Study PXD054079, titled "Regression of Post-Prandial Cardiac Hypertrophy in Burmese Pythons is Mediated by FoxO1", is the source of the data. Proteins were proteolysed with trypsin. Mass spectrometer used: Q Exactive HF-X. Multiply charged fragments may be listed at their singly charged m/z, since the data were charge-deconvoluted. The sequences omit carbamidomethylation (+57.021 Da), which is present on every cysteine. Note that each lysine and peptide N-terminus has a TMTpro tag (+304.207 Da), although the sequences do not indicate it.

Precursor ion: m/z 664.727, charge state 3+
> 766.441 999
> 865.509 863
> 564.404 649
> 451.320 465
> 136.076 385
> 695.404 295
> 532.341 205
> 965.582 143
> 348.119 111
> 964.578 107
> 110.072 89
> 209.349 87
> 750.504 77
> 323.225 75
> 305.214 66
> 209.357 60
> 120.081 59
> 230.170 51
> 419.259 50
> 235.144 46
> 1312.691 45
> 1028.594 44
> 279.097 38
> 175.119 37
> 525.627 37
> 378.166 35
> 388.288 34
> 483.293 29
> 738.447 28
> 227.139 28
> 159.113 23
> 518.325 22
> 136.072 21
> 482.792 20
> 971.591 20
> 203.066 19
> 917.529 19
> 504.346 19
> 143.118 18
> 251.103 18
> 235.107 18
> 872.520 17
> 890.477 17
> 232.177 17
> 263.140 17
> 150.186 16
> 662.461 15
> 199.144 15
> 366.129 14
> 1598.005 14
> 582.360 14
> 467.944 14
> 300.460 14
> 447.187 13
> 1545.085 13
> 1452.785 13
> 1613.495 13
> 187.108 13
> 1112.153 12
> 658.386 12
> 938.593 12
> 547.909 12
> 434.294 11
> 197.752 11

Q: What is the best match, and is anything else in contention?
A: {"NIYAVVYDSVLK": "99%"}

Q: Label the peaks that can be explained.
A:
mz,ion
451.320,y1
564.404,y2
750.504,y4
1028.594,y6
419.259,b1
532.341,b2
695.404,b3
766.441,b4
865.509,b5
964.578,b6
434.294,y1-NH3
504.346,a2
738.447,a4
159.113,int SV-CO
187.108,int SV
199.144,int VV
203.066,int DS
235.107,int YA
235.144,int VY-CO
251.103,int YD-CO
263.140,int VY
279.097,int YD
348.119,int YDS-H2O
366.129,int YDS
378.166,int VYD
136.076,imm(Y)
305.214,tag ion

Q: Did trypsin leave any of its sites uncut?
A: No.

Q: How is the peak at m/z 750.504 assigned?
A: m/z 750.504 = y4; the last 4 residues (SVLK), charge 1+.

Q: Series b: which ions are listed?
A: b1, b2, b3, b4, b5 and b6.

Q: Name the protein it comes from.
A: Proteasome activator complex subunit 1 (PSME1, A0A9F3QSS2), residues 211 to 222.